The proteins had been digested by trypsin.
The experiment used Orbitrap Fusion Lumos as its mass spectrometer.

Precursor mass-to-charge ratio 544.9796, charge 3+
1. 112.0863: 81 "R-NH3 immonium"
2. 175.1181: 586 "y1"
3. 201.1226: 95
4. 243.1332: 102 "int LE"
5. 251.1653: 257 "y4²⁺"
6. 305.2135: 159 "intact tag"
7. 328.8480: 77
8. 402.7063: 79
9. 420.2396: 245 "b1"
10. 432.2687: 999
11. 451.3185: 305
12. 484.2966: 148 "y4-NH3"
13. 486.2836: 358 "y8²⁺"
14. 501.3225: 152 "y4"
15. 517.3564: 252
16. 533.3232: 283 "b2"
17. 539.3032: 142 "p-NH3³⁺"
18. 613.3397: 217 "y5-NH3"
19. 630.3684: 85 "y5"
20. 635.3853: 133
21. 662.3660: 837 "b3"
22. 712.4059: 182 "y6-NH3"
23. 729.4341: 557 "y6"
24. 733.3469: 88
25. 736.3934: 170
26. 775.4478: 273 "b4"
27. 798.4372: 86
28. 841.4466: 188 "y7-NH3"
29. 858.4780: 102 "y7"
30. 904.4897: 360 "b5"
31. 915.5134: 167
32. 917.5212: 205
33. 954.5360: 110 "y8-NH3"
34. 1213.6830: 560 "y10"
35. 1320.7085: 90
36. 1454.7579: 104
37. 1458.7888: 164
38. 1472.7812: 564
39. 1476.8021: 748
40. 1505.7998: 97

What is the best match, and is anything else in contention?
(+304.21)-DLEIEVEGLRR (near certain, 99%)

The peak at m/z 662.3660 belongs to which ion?
The peak at m/z 662.3660 comes from b3, that is, the first 3 residues (DLE), charge 1+.

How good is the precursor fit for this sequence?
A theoretical m/z of 544.9795 puts the error at +0.2 ppm.

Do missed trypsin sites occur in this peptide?
1 missed, following R10.

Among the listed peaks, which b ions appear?
b1, b2, b3, b4 and b5.